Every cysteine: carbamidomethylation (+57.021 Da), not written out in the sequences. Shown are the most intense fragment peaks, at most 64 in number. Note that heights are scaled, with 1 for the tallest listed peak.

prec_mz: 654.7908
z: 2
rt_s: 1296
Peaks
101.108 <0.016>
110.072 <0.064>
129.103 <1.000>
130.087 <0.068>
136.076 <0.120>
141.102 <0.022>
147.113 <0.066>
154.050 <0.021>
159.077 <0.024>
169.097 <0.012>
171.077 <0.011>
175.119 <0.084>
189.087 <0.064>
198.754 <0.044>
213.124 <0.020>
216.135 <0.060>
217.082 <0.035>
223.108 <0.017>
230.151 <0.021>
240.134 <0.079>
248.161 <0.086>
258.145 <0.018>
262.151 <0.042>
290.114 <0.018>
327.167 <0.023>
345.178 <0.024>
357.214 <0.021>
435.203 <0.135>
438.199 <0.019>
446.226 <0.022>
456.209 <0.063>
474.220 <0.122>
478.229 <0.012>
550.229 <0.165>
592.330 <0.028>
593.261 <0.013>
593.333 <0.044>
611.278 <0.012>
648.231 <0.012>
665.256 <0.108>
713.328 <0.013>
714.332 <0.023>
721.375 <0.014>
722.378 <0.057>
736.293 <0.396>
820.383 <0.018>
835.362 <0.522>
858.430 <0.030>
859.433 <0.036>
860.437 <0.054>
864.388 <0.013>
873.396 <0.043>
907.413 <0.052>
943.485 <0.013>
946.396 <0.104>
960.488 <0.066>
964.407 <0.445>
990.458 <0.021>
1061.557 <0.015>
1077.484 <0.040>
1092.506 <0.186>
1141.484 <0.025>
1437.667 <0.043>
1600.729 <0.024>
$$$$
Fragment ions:
y1 +R 175.119
y3 +ME 435.203
y4 +D 550.229
y5 +D 665.256
y6 +A 736.293
y7 +V 835.362
y8 +E 964.407
y9 +K 1092.506
y10²⁺ +E 611.278
b2 +SE 217.082
b3 +K 345.178
b4 +E 474.220
y5-NH3 648.231
y8-H2O 946.396
b3-H2O 327.167
b4-H2O 456.209
a2 189.087
a4 446.226
internal-EK-CO 230.151
internal-EK-H2O 240.134
internal-EK 258.145
internal-KEV 357.214
immonium K 101.108
Plausible peptides:
* SEKEVADDMER - confident, 99%
PTMs: none; Chemical formula: C51H85N15O23S; Error: +0.5 ppm; Share of listed intensity explained: 53%; From protein: ATP-dependent Clp protease proteolytic subunit (clpP, A0A0B7GTQ8); Location: 166-176; Order not fixed by the main ion series: M9-E10

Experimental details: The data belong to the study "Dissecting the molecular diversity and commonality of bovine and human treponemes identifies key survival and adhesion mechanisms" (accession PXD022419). Cell pellets lysed in SDS/DTT with heating and sonication, FASP digestion with trypsin, desalted; nanoLC on a 50 cm C18 column with a 90 min gradient; Q Exactive data-dependent top-10 HCD. The sample: organism: Treponema phagedenis; material: cell pellet. Enzymatic digestion was performed using trypsin. The measurements were made on Q Exactive.